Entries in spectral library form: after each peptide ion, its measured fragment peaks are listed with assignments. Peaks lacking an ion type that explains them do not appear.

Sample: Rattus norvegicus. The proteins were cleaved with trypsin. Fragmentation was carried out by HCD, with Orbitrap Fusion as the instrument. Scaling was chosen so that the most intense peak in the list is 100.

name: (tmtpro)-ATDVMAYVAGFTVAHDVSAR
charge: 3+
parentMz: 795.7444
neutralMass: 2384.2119
Mass;norm. int.;label
1493.757;2;y14 iso1
1492.753;2;y14
1329.691;6;y13
1230.622;22;y12
1159.585;20;y11
1155.604;3;b8
1102.563;6;y10
1056.535;12;b7
1028.540;3;a7
955.496;14;y9
893.472;62;b6
865.477;2;a6
854.448;11;y8
822.435;31;b5
755.380;21;y7
691.394;80;b4
684.343;14;y6
667.316;3;y6-NH3
663.400;3;a4
592.326;44;b3
580.297;2;y11++
547.284;14;y5
478.251;3;y9++
477.299;3;b2
432.256;36;y4
427.728;2;y8++
423.199;4;int VAHD
378.193;5;y7++
377.182;2;int AGFT
376.252;9;b1
352.162;2;int HDV
342.675;9;y6++
334.176;2;int AYV
333.188;7;y3
324.130;6;int AHD
316.162;2;y3-NH3
306.145;3;int GFT
305.214;2;tag ion
288.134;4;int GFT-H2O
263.139;5;int YV
253.093;6;int HD
249.123;2;int FT
246.156;2;y2
235.144;9;int YV-CO
235.108;4;int AY
231.113;2;int FT-H2O
228.134;3;int VAG
209.103;4;int AH
207.113;5;int AY-CO
175.119;11;y1
171.113;3;int VA
158.092;2;y1-NH3
136.076;100;imm(Y)
120.081;9;imm(F)
Probability correct: 0.99